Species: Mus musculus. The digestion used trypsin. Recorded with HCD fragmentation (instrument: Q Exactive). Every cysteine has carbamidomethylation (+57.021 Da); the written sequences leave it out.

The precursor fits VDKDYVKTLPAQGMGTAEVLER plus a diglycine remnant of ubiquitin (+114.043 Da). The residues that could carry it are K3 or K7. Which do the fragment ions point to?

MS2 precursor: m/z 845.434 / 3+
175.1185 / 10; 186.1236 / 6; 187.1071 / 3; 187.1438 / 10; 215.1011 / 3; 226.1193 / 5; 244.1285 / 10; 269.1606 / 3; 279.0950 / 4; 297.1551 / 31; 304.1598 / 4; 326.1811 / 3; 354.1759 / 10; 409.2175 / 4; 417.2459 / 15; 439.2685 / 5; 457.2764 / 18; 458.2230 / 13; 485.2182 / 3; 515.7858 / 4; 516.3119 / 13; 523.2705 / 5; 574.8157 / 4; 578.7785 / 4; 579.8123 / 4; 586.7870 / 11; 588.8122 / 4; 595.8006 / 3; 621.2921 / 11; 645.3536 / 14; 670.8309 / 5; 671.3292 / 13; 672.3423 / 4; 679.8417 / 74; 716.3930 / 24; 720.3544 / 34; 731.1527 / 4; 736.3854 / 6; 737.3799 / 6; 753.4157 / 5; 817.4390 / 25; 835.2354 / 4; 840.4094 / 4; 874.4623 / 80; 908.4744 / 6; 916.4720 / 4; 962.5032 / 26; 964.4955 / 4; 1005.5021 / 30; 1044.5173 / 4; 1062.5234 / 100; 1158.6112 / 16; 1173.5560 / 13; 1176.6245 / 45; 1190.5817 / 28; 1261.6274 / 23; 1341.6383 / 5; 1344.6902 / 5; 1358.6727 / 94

b4 at 458.2230, b5 at 621.2921 and b6 at 720.3544 can be matched with the modification on K7, but not with it on K3. The site turns out to be K7: VDKDYVK[GG]TLPAQGMGTAEVLER.

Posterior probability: 99%
Peak identities:
m/z 1062.5234: y10
m/z 1358.6727: y13
m/z 874.4623: y8
m/z 679.8417: y13^2+
m/z 1176.6245: b9
m/z 720.3544: b6
m/z 297.1551: int(PAQ)
m/z 1005.5021: y9
m/z 1190.5817: y11
m/z 962.5032: b7
m/z 817.4390: y7
m/z 716.3930: y6
m/z 1261.6274: y12
m/z 457.2764: int(K[GG]TL)
m/z 1158.6112: b9-H2O
m/z 417.2459: y3
m/z 645.3536: y5
m/z 1173.5560: y11-NH3
m/z 671.3292: y13-NH3^2+
m/z 458.2230: b4
m/z 516.3119: y4
m/z 621.2921: b5
m/z 586.7870: y11-H2O^2+
m/z 175.1185: y1
m/z 354.1759: int(PAQG)
m/z 244.1285: int(DK)
m/z 736.3854: y14^2+
m/z 1344.6902: b11
m/z 439.2685: int(K[GG]TL-H2O)
m/z 523.2705: b8-H2O^2+
m/z 670.8309: y13-H2O^2+
m/z 1341.6383: y13-NH3
m/z 579.8123: b9-H2O^2+
m/z 409.2175: y7^2+
m/z 1044.5173: y10-H2O
m/z 304.1598: y2
m/z 279.0950: int(DY)
m/z 588.8122: b9^2+
m/z 595.8006: y11^2+
m/z 485.2182: int(PAQGM)
m/z 215.1011: b2
m/z 187.1071: a2